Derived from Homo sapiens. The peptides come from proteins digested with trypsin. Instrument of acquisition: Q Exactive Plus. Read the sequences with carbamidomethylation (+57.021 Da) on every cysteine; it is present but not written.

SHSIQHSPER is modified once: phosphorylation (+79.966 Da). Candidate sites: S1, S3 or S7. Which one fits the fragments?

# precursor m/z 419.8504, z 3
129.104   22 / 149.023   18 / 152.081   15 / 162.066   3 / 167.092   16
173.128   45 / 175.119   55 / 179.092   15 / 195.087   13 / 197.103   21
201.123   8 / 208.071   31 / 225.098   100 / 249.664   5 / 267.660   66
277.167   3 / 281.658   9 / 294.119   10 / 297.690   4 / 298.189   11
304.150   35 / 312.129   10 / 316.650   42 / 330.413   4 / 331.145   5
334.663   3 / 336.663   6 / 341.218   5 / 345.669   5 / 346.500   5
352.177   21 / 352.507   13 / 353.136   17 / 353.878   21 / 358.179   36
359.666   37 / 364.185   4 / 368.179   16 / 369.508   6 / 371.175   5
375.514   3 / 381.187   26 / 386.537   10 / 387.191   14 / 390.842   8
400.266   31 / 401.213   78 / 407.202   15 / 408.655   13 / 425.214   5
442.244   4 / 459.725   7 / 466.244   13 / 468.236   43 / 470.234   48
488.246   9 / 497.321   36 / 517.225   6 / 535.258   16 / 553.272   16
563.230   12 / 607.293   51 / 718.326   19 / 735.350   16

ion(s): b3 at 312.129, y5^2 at 353.136 and b5 at 553.272 | fits: S7 | does not fit: S3. The modification must be on S7, not on S1, to fit b2 at 225.098, y5^2 at 353.136 and b5 at 553.272. site: S7 | peptide: SHSIQHS[Phospho]PER.

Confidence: 99%
Labelled peaks:
m/z 225.10: b2
m/z 401.21: y3
m/z 175.12: y1
m/z 607.29: y5-98
m/z 470.23: y4-98
m/z 173.13: internal SI-28
m/z 468.24: y8-98^2
m/z 304.15: y5-98^2
m/z 197.10: a2
m/z 353.14: y5^2
m/z 553.27: b5
m/z 535.26: b5-18
m/z 368.18: y6-98^2
m/z 735.35: y6-98
m/z 407.20: b4-18
m/z 387.19: precursor-98^3
m/z 408.66: y6-17^2
m/z 466.24: internal HSIQ
m/z 312.13: b3
m/z 294.12: b3-18
m/z 201.12: internal SI
m/z 390.84: y9^3
m/z 336.66: b6-18^2
m/z 517.23: y8^2
m/z 345.67: b6^2
m/z 425.21: b4